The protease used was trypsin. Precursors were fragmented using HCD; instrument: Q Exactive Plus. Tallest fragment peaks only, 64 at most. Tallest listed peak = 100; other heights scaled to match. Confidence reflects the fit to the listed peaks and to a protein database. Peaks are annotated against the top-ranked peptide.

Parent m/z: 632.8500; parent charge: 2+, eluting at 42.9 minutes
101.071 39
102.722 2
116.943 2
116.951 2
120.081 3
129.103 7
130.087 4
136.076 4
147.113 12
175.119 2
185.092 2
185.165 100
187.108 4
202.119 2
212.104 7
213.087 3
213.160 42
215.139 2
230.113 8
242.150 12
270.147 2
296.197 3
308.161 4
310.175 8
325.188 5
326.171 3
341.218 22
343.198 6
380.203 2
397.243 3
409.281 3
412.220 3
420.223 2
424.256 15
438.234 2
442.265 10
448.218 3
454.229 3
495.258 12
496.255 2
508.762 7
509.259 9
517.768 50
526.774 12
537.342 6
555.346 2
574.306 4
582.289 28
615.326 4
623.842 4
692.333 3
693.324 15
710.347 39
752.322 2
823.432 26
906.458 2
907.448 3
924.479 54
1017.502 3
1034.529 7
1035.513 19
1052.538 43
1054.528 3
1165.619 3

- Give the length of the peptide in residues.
  11 amino acid residues.

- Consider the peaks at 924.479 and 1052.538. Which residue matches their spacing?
  gap=128.059; residue=glutamine (Q); residue mass=128.059

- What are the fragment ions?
  147.11 y1 | 310.18 y2 | 438.23 y3 | 495.26 y4 | 582.29 y5 | 710.35 y6 | 823.43 y7 | 412.22 y7²⁺ | 924.48 y8 | 1052.54 y9 | 526.77 y9²⁺ | 1165.62 y10 | 213.16 b2 | 341.22 b3 | 442.27 b4 | 555.35 b5 | 129.10 y1-H2O | 130.09 y1-NH3 | 420.22 y3-H2O | 692.33 y6-H2O | 693.32 y6-NH3 | 907.45 y8-NH3 | 454.23 y8-NH3²⁺ | 1034.53 y9-H2O | 1035.51 y9-NH3 | 517.77 y9-H2O²⁺ | 574.31 y10-H2O²⁺ | 424.26 b4-H2O | 537.34 b5-H2O | 185.17 a2 | 623.84 p-H2O²⁺ | 202.12 int(QT-CO) | 212.10 int(QT-H2O) | 215.14 int(TI) | 230.11 int(QT) | 242.15 int(IQ) | 325.19 int(IQT-H2O) | 343.20 int(IQT) | 101.07 imm Q | 136.08 imm Y

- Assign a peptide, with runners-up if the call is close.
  {"VIQTIQSGQYK": "secure"}

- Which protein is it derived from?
  Asg-2 (WBGene00108326, A0A454XMT6, Pristionchus pacificus), residues 60 to 70.

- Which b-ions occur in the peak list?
  b2, b3, b4 and b5.